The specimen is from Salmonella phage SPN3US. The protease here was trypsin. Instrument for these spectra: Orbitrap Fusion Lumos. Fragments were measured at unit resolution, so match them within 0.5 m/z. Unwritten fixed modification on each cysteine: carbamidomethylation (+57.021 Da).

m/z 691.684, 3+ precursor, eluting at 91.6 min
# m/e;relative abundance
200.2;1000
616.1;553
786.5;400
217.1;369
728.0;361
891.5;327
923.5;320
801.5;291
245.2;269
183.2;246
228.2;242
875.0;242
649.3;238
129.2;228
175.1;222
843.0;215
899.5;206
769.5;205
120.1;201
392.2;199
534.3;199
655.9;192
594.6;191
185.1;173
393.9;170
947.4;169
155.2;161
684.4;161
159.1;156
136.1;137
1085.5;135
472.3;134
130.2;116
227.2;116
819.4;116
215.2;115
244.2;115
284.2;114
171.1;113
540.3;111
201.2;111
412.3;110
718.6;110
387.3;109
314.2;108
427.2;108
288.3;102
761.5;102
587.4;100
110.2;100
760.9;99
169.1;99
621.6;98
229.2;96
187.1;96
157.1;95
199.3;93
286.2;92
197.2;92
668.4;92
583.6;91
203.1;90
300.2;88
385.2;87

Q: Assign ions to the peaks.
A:
200.2  a2
616.1  y15(3+)
786.5  y6
728.0  y12(2+)
923.5  y15(2+)
801.5  y13(2+)
228.2  b2
875.0  y14(2+)
649.3  y5
175.1  y1
899.5  y7
769.5  y6-17
120.1  imm. F
534.3  y4
655.9  y10(2+)
393.9  y6(2+)
684.4  y11(2+)
159.1  imm. W
1085.5  y8
472.3  b4
387.3  y3
288.3  y2
761.5  b13-18(2+)
110.2  imm. H
157.1  y1-18

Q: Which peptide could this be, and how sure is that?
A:
1. NIPFM(+15.99)SGPQWLHDFVLR	probable, 90%
2. NIPYMSGPQWLHDFVLR	outside chance, 5%
More than one peptide fits the precursor and some of the fragments.

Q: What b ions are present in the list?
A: b2 and b4.

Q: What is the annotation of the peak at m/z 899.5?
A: The ion observed at m/z 899.5 is y7. It represents the last 7 residues (LHDFVLR), charge 1+.